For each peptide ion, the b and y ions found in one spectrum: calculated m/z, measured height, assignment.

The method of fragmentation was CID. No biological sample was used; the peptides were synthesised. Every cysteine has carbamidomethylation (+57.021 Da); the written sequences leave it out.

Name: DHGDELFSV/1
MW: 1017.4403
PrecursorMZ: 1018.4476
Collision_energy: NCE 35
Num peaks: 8
310.115 1 b3
425.142 4 b4
554.184 14 b5
667.268 46 b6
766.362 2 y7
814.337 100 b7
901.369 43 b8
903.421 9 y8

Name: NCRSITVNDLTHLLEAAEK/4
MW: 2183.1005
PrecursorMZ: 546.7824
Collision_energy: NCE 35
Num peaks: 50
216.095 2 b3^2+
259.611 2 b4^2+
274.140 1 y5^2+
275.081 3 b2
276.155 4 y2
304.171 2 y8^3+
316.153 13 b5^2+
330.682 2 y6^2+
347.193 3 y3
366.677 11 b6^2+
375.549 3 y10^3+
387.224 3 y7^2+
413.891 7 y11^3+
416.211 13 b7^2+
418.230 9 y4
431.182 5 b3
451.905 7 y12^3+
455.753 9 y8^2+
471.230 10 b12^3+
473.232 11 b8^2+
484.928 22 y13^3+
506.277 20 y9^2+
508.924 9 b13^3+
518.214 63 b4
530.746 25 b9^2+
556.305 4 y15^3+
562.819 19 y10^2+
585.316 2 y16^3+
587.288 3 b10^2+
613.312 4 b16^3+
620.333 35 y11^2+
631.298 26 b5
637.812 24 b11^2+
660.356 9 y6
677.354 83 y12^2+
680.006 11 b18^3+
690.693 13 y18^3+
706.341 16 b12^2+
726.888 72 y13^2+
732.346 14 b6
762.883 11 b13^2+
773.440 4 y7
777.412 100 y14^2+
819.425 2 b14^2+
831.414 9 b7
833.954 4 y15^2+
883.946 4 b15^2+
910.499 3 y8
945.457 1 b8
1011.547 2 y9

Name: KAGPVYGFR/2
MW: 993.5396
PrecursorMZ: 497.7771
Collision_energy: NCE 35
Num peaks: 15
175.119 3 y1
200.139 9 b2
257.161 3 b3
369.700 7 y6^2+
379.209 11 y3
398.211 5 y7^2+
453.282 4 b5
542.272 17 y4
616.345 5 b6
641.341 4 y5
673.367 1 b7
738.393 24 y6
795.415 94 y7
820.435 5 b8
866.452 100 y8

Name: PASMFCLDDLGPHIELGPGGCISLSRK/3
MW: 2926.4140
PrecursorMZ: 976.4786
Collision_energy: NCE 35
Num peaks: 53
387.170 7 b4
390.246 2 y3
460.753 2 y8^2+
489.263 5 y9^2+
503.330 3 y4
534.238 10 b5
537.790 12 y10^2+
566.301 15 y11^2+
590.362 13 y5
622.843 8 y12^2+
687.364 15 y13^2+
694.269 8 b6
703.446 5 y6
721.316 12 b13^2+
743.906 15 y14^2+
777.858 8 b14^2+
807.353 10 b7
812.435 7 y15^2+
842.379 28 b15^2+
860.962 35 y16^2+
863.477 15 y7
889.473 80 y17^2+
898.921 12 b16^2+
920.498 55 y8
922.380 33 b8
927.432 27 b17^2+
946.015 67 y18^2+
1003.528 70 y19^2+
1004.469 33 b19^2+
1037.407 38 b9
1061.042 67 y20^2+
1074.572 28 y10
1112.995 8 b21^2+
1117.583 63 y21^2+
1131.594 42 y11
1150.491 15 b10
1169.537 13 b22^2+
1197.599 100 y22^2+
1207.512 12 b11
1213.053 3 b23^2+
1244.678 23 y12
1269.595 8 b24^2+
1271.133 40 y23^2+
1304.565 2 b12
1313.111 3 b25^2+
1336.653 30 y24^2+
1373.721 15 y13
1380.169 20 y25^2+
1441.624 2 b13
1486.805 8 y14
1554.708 2 b14
1683.750 3 b15
1796.835 3 b16

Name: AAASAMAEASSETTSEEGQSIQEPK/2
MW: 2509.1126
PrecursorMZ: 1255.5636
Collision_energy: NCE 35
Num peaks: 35
373.208 7 y3
501.267 50 y4
503.228 8 b6
574.265 10 b7
614.351 26 y5
701.383 86 y6
703.308 26 b8
717.341 3 y13^2+
774.345 21 b9
825.379 10 y15^2+
829.441 26 y7
861.377 16 b10
886.463 100 y8
904.413 3 y17^2+
948.409 10 b11
1015.505 84 y9
1077.452 14 b12
1144.548 53 y10
1178.499 32 b13
1220.045 9 y24^2+
1231.580 94 y11
1279.547 11 b14
1332.628 57 y12
1366.579 4 b15
1433.675 60 y13
1495.622 17 b16
1562.718 23 y14
1624.664 16 b17
1649.750 32 y15
1681.686 8 b18
1736.782 37 y16
1807.819 23 y17
1809.744 48 b19
1896.776 7 b20
1936.862 8 y18

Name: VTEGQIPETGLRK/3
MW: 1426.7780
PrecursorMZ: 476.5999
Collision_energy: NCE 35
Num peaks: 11
201.123 27 b2
287.687 5 y5^2+
400.735 24 y7^2+
457.277 8 y8^2+
521.306 2 y9^2+
549.817 37 y10^2+
574.367 3 y5
614.338 100 y11^2+
628.330 2 b6
664.862 59 y12^2+
800.462 7 y7

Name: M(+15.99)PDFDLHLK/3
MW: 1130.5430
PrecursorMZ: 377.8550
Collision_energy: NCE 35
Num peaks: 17
147.113 7 y1
199.132 11 y3^2+
245.095 5 b2
255.674 100 y4^2+
260.197 7 y2
313.187 9 y5^2+
360.122 56 b3
386.721 9 y6^2+
397.256 11 y3
436.684 9 b7^2+
444.235 16 y7^2+
492.761 39 y8^2+
493.226 23 b8^2+
507.191 4 b4
510.340 33 y4
622.218 21 b5
625.367 5 y5

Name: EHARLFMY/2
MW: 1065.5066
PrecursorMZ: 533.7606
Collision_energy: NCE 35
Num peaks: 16
182.081 42 y1
267.109 9 b2
313.122 42 y2
338.146 4 b3
377.703 17 b6^2+
400.710 1 y6^2+
443.224 100 b7^2+
460.190 9 y3
469.239 18 y7^2+
494.247 42 b4
573.274 8 y4
607.331 6 b5
729.375 15 y5
754.399 24 b6
800.412 21 y6
885.440 33 b7